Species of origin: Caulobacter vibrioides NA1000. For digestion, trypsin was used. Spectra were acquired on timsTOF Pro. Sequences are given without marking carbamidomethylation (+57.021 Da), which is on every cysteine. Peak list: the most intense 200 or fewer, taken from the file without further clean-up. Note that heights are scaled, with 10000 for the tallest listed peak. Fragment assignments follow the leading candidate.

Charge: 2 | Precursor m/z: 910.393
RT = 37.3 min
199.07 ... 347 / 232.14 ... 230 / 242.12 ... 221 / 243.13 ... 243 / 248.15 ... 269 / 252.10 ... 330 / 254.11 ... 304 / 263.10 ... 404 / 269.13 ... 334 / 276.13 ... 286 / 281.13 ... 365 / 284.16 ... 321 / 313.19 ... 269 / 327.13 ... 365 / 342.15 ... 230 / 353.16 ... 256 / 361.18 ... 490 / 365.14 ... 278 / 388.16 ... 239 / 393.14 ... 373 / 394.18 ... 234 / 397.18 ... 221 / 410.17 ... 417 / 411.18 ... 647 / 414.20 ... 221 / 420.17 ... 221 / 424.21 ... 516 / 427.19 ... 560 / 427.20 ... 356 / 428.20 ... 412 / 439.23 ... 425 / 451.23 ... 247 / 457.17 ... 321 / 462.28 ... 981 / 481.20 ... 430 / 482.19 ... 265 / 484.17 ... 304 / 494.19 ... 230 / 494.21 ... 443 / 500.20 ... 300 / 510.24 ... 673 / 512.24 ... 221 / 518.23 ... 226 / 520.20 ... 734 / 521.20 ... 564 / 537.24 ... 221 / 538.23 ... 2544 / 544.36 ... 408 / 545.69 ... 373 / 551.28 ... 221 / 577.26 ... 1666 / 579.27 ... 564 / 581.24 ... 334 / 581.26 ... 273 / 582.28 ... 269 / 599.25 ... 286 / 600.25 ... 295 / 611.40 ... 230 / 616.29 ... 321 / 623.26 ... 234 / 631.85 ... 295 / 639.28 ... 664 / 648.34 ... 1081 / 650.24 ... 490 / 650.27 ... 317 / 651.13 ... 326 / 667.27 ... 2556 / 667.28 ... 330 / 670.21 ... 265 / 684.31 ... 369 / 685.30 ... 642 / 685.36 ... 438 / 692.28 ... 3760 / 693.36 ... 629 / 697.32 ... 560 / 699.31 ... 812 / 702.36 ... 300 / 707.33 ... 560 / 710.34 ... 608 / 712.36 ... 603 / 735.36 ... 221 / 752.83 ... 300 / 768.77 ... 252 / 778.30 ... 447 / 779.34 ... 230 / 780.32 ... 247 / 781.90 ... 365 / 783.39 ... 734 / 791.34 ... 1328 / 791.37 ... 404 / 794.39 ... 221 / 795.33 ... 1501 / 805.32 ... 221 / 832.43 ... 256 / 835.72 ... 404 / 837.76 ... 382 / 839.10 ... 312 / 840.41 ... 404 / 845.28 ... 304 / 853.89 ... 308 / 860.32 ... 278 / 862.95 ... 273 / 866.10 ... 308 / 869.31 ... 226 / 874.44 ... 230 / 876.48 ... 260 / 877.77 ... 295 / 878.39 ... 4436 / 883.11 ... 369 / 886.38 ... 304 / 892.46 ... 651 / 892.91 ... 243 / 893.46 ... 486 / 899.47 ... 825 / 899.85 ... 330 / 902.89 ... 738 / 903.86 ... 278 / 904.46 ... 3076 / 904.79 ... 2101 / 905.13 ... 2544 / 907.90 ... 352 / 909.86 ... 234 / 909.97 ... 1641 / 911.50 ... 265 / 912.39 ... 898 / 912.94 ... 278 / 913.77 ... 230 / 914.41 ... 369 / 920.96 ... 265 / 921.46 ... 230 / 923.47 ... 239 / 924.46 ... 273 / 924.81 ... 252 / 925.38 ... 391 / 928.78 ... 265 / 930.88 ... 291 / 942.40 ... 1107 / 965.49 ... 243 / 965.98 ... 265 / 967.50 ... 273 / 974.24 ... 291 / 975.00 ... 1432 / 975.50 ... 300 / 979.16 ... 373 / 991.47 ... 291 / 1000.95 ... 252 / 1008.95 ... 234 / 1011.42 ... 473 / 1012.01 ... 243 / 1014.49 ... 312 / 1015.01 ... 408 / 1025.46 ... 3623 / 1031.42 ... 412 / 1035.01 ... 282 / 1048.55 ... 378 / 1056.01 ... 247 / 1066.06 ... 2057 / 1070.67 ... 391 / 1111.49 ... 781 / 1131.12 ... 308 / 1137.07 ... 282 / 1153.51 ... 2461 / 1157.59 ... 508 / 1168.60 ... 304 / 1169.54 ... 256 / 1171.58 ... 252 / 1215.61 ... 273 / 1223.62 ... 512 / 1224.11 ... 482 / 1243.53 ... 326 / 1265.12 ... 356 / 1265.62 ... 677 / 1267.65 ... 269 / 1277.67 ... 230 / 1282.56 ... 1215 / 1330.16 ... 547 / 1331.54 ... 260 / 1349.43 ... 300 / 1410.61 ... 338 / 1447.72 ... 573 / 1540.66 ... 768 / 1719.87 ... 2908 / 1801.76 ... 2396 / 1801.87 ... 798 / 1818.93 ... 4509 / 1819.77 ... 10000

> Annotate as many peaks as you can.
{"232.14": "y2", "361.18": "y3", "577.26": "y5", "692.28": "y6", "878.39": "y8", "1025.46": "y9", "1153.51": "y10", "1282.56": "y11", "1410.61": "y12", "779.34": "y13^2", "263.10": "b2", "410.17": "b3", "538.23": "b4", "667.27": "b5", "795.33": "b6", "942.40": "b7", "1243.53": "b10", "1540.66": "y13-NH3", "650.24": "b5-NH3", "778.30": "b6-NH3", "925.38": "b7-NH3", "1011.42": "b8-H2O", "639.28": "a5", "914.41": "a7", "1819.77": "precursor", "520.20": "DFQE internal"}

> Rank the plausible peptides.
FDFQEQFSVDSEEGR
Estimated probability: 99%

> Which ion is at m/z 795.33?
What appears at m/z 795.33 is b6, namely the first 6 residues (FDFQEQ), charge 1+.

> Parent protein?
DNA recombination protein RmuC homolog (CCNA_00272, A0A0H3C465), residues 186 to 200.